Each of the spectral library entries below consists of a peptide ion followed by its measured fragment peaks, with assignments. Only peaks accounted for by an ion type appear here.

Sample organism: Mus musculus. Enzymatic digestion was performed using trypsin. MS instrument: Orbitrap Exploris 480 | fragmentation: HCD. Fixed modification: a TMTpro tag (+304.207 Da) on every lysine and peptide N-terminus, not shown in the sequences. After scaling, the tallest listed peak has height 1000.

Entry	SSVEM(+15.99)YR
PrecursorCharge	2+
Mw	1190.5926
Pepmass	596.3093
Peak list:
564.3097 | 1000 (prec-CH4SO++); 175.1204 | 250 (y1+); 707.3959 | 202 (b4+); 421.2229 | 152 (y3-CH4SO+)
578.3521 | 122 (b3+); 136.0768 | 121 (imm(Y)); 790.4335 | 99 (b5-CH4SO+); 321.1583 | 95 (y2-NH3+)
550.3572 | 92 (a3+); 338.1855 | 84 (y2+); 679.4006 | 79 (a4+); 479.2843 | 71 (b2+)
158.0937 | 65 (y1-NH3+); 485.2220 | 39 (y3+); 736.3673 | 31 (y6-CH4SO+); 649.3350 | 26 (y5-CH4SO+)
854.4332 | 23 (b5+); 392.2498 | 22 (b1+); 305.2166 | 16 (whole tag)
$$$$
Estimated confidence: 0.99

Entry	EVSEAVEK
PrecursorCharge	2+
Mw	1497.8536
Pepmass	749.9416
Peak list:
434.2607 | 1000 (b1+); 820.4445 | 860 (b5+); 451.3238 | 805 (y1+); 919.5134 | 668 (b6+)
580.3679 | 562 (y2+); 1048.5577 | 561 (b7+); 966.5501 | 390 (y6+); 305.2164 | 372 (whole tag)
533.3298 | 333 (b2+); 679.4370 | 277 (y3+); 620.3637 | 249 (b3+); 1065.6256 | 247 (y7+)
406.2657 | 191 (a1+); 879.5180 | 155 (y5+); 741.4354 | 113 (prec-H2O++ iso1); 740.9349 | 100 (prec-H2O++)
505.3342 | 93 (a2+); 731.3931 | 92 (b4-H2O+); 891.5187 | 87 (a6+)
$$$$
Estimated confidence: 0.98

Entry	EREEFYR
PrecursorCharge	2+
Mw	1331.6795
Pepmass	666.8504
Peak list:
658.3364 | 1000 (prec-NH3++); 175.1197 | 617 (y1+); 485.2521 | 174 (y3+); 743.3375 | 170 (y5+)
614.2954 | 156 (y4+); 136.0761 | 153 (imm(Y)); 657.8457 | 128 (prec-H2O++); 848.4448 | 120 (b4+)
831.4205 | 107 (b4-NH3+); 120.0812 | 104 (imm(F)); 725.3291 | 89 (y5-H2O+); 882.4140 | 80 (y6-NH3+)
434.2591 | 76 (b1+); 820.4525 | 75 (a4+); 691.4095 | 69 (a3+); 321.1570 | 68 (y2-NH3+)
978.4908 | 67 (b5-NH3+); 158.0931 | 66 (y1-NH3+); 702.3766 | 65 (b3-NH3+); 899.4391 | 60 (y6+)
338.1834 | 60 (y2+); 450.2242 | 58 (y6++); 468.2262 | 58 (y3-NH3+); 967.5200 | 54 (a5+)
157.1091 | 52 (y1-H2O+); 995.5162 | 50 (b5+); 424.7273 | 49 (b4++); 305.2157 | 48 (whole tag)
$$$$
Estimated confidence: 0.99